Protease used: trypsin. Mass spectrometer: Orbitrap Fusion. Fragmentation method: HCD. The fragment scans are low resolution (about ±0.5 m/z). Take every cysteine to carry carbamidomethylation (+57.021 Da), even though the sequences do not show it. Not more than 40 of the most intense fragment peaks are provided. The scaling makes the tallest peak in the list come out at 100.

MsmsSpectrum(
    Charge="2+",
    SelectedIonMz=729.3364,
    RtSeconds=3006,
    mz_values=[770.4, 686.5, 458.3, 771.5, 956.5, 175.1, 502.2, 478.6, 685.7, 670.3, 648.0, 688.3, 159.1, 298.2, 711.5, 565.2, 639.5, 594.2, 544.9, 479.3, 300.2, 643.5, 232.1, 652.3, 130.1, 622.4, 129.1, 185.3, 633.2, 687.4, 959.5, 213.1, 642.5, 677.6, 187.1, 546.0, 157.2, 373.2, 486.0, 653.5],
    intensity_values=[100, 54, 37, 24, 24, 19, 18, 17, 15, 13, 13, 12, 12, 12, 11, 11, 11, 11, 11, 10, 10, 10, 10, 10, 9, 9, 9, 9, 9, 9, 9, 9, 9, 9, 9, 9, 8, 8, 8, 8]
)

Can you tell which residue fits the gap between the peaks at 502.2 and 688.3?
The residue matching the gap of 186.1 is tryptophan (W), residue mass 186.1.

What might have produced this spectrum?
DSLGEWPSQPEGR
Reliability: 99%

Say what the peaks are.
| m/z | ion |
|---|---|
| 232.1 | y2 |
| 458.3 | y4 |
| 770.4 | y7 |
| 956.5 | y8 |
| 373.2 | b4 |
| 502.2 | b5 |
| 688.3 | b6 |
| 157.2 | y1-H2O |
| 298.2 | b3-H2O |
| 670.3 | b6-H2O |
| 175.1 | y1 or a2 |
| 159.1 | W immonium |
| 771.5 | y7 M+1 |